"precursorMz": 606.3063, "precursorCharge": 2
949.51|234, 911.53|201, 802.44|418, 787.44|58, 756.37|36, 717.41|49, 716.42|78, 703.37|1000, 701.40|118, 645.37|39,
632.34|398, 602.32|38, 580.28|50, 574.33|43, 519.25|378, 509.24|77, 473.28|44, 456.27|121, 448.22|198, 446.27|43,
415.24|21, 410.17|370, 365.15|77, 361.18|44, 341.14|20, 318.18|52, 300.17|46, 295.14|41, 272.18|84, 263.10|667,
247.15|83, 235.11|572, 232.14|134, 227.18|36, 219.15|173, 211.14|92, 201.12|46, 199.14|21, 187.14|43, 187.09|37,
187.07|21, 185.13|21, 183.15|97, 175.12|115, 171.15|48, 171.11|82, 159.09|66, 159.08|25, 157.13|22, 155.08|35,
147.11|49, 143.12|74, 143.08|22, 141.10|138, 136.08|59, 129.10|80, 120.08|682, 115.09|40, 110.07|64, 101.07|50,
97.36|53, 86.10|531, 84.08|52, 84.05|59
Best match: DFFVALASEGR
Estimated confidence: secure, 99%
Not ruled out: none found
Modified residues: none; Calculated monoisotopic mass: 1210.5982 Da; Error: -0.2 ppm; Explained intensity: 74%; Cleavages seen: 9 of 10
Ions assigned:
y1+	175.12
y2+	232.14
y3+	361.18
y4+	448.22
y5+	519.25
y6+	632.34
y7+	703.37
y8+	802.44
y9+	949.51
b2+	263.10
b3+	410.17
b4+	509.24
b5+	580.28
a2+	235.11
VA-CO internal	143.12
AL-CO internal	157.13
AS internal	159.08
VA internal	171.11
AL internal	185.13
EG internal	187.07
FV-CO internal	219.15
FV internal	247.15
FF internal	295.14
FVA internal	318.18
E-H2O immonium	84.05
L/I immonium	86.10
F immonium	120.08

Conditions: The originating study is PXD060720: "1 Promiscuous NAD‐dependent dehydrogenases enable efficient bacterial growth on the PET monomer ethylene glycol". Sampled organism(s): Paracoccus denitrificans SD1. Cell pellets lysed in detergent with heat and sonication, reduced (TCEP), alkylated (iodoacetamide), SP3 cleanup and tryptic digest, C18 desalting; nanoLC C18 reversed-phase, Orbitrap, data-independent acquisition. Conditions of this sample: material: cells. Proteins were subjected to digestion with trypsin. MS/MS on Orbitrap Exploris 480, fragmentation by HCD.